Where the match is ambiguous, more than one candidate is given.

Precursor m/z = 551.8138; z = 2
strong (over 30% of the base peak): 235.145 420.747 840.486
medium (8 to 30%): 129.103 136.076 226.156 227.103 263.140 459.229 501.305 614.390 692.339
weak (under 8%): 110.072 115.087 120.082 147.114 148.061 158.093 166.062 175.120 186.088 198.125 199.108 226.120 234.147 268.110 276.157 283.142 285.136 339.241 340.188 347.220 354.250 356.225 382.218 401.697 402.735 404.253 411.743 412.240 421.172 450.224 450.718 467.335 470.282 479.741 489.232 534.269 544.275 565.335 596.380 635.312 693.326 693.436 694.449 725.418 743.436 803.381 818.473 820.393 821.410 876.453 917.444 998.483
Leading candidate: YVPELPKKE
Conf.: 99%
Mods: none
Chemical formula: C52H83N11O15
Monoisotopic mass: 1101.6070 Da
Error: +5.5 ppm
Intensity explained: 75%
Backbone bonds with an ion: 8 of 8
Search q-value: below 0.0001
Protein match: Tetrahydromethanopterin S-methyltransferase subunit C (mtrC, Q6LWZ2)
Location: 254-262
Measured neutral mass: 1101.613 Da
Assignments:
136.076 Imm-Y
148.061 y1
199.108 int(PE-CO)
226.156 int(PK)
227.103 int(PE)
235.145 a2
263.140 b2
276.157 y2
339.241 int(LPK)
340.188 int(PEL)
354.250 int(PKK)
404.253 y3
411.743 y7-H2O++
420.747 y7++
467.335 int(LPKK)
470.282 y8++
489.232 b4
501.305 y4
565.335 int(PELPK)
596.380 y5-H2O
614.390 y5
693.436 int(PELPKK)
725.418 y6-H2O
743.436 y6
840.486 y7
Another precursor seems to contribute: NAPQGTPFDR/2 at m/z 551.77, with y1 175.120, b2 186.088, b3 283.142, y4 534.269, y6 692.339, y7 820.393

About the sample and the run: The study's record names Nitratidesulfovibrio vulgaris str. Hildenborough and Methanococcus maripaludis S2. Conditions of this sample: material: whole cells; medium: CCMA medium, anaerobic, 37 °C; time: stationary phase. Proteins were proteolysed with trypsin. Spectra from Orbitrap Exploris 480, fragmentation method HCD.